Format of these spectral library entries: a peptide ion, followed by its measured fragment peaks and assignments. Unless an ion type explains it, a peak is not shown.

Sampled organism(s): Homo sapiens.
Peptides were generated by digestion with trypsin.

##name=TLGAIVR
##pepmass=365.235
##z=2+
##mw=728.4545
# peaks
{515.330, 100} [y5]
{187.144, 83} [a2]
{175.119, 12} [y1]
{215.139, 7} [b2]
{628.412, 6} [y6]
{242.151, 6} [internal-LGA]
{143.118, 6} [internal-LG-CO]
{257.160, 5} [y2-NH3]
{458.310, 4} [y4]
{387.273, 2} [y3]
{158.093, 2} [y1-NH3]
{274.189, 2} [y2]
{272.162, 2} [b3]
{498.302, 2} [y5-NH3]
{370.248, 2} [y3-NH3]
{197.128, 1} [b2-H2O]
{171.112, 1} [internal-LG]
Confidence: very strong

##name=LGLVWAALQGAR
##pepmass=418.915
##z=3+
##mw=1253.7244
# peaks
{431.238, 100} [y4]
{303.179, 37} [y3]
{544.321, 37} [y5]
{175.121, 23} [y1]
{284.199, 18} [b3]
{640.390, 15} [b6]
{329.164, 12} [internal-WAA]
{711.424, 11} [b7]
{615.357, 11} [y6]
{686.396, 10} [y7]
Confidence: very strong

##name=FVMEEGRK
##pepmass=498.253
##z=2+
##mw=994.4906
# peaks
{749.362, 100} [y6]
{120.081, 57} [Imm-F]
{219.150, 54} [a2]
{995.491, 29} [prec]
{618.321, 25} [y5]
{848.428, 19} [y7]
{247.144, 16} [b2]
{129.102, 9} [y1-H2O]
{360.234, 6} [y3]
{732.329, 5} [y6-NH3]
{731.353, 3} [y6-H2O]
{489.736, 3} [prec-NH3++]
{130.087, 3} [y1-NH3]
{233.095, 3} [internal-ME-CO]
{261.091, 3} [internal-ME]
{147.113, 3} [y1]
{601.293, 1} [y5-NH3]
Confidence: very strong

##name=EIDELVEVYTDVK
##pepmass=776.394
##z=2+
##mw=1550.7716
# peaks
{952.500, 100} [y8]
{215.140, 78} [a2]
{1309.663, 60} [y11]
{625.325, 43} [y5]
{724.392, 36} [y6]
{340.151, 35} [b3-H2O]
{469.196, 33} [b4-H2O]
{1065.591, 30} [y9]
{935.474, 25} [y8-NH3]
{358.163, 24} [b3]
{487.204, 23} [b4]
{225.125, 22} [b2-H2O]
{246.183, 22} [y2]
{462.258, 22} [y4]
{147.115, 21} [y1]
Confidence: very strong